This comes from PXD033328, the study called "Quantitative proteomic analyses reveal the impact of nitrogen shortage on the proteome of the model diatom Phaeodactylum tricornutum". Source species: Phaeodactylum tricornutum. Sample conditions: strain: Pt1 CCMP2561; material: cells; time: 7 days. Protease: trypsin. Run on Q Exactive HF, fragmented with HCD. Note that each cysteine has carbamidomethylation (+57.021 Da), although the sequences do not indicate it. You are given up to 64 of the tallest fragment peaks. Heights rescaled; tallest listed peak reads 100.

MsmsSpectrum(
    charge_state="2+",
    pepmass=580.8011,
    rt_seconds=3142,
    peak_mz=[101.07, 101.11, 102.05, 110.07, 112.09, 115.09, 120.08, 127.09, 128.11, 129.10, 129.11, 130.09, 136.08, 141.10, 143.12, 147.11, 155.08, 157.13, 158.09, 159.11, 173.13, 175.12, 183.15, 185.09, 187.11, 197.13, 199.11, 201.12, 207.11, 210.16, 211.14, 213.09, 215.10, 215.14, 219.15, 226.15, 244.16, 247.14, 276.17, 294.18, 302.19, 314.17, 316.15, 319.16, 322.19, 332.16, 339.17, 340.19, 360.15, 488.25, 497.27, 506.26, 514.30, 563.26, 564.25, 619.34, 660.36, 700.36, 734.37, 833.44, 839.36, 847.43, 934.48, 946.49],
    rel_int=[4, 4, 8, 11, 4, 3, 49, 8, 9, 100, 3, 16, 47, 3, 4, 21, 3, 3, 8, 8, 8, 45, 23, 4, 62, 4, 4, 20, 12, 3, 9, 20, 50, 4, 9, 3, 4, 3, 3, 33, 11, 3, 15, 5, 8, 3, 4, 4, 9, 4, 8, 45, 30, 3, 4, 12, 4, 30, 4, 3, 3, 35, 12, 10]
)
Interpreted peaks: 102.05 (E immonium), 112.09 (R-NH3 immonium), 120.08 (F immonium), 129.11 (R immonium), 158.09 (y1-NH3), 175.12 (y1), 187.11 (a2), 215.10 (b2), 314.17 (b3), 340.19 (internal-EPI), 497.27 (y4-NH3), 514.30 (y4), 700.36 (y6), 847.43 (y7), 946.49 (y8)
Candidates: {"DVVFGEPIER": "98%"}
Mods: none
Molecular formula: C52H81N13O17
Theoretical neutral mass: 1159.5873 Da
Matched intensity: 38%
Neutral mass: 1159.588 Da
Residues the ladder does not order: D1-V2, G5-E6, P7-E9
Another precursor seems to contribute: KVTVDLPDFK [z=2] - 147.11 (y1), 294.18 (y2), 506.26 (y4), 619.34 (y5), 734.37 (y6), 833.44 (y7), 934.48 (y8)